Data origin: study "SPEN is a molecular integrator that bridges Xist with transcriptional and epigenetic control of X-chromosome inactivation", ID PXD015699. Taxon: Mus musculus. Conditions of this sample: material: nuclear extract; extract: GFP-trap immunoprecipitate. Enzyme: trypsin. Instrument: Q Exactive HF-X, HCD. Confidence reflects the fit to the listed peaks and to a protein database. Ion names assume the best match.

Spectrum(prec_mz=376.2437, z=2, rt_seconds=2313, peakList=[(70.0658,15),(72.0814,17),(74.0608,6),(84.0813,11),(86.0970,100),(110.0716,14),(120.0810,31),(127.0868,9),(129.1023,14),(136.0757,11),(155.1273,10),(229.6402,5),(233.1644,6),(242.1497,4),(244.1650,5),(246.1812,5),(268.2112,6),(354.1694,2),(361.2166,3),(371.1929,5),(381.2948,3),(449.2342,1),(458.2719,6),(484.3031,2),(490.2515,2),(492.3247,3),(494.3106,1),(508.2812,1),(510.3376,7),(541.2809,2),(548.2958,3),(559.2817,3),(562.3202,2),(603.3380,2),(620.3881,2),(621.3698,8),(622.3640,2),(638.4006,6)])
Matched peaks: 155.1273 -> y1 | 268.2112 -> y2 | 381.2948 -> y3 | 510.3376 -> y4 | 242.1497 -> b3 | 371.1929 -> b4 | 492.3247 -> y4-H2O | 86.0970 -> imm. L/I
Proposed sequence: AGLELLK[Label:13C(6)15N(2)]
Certainty: about even
Close rivals: none close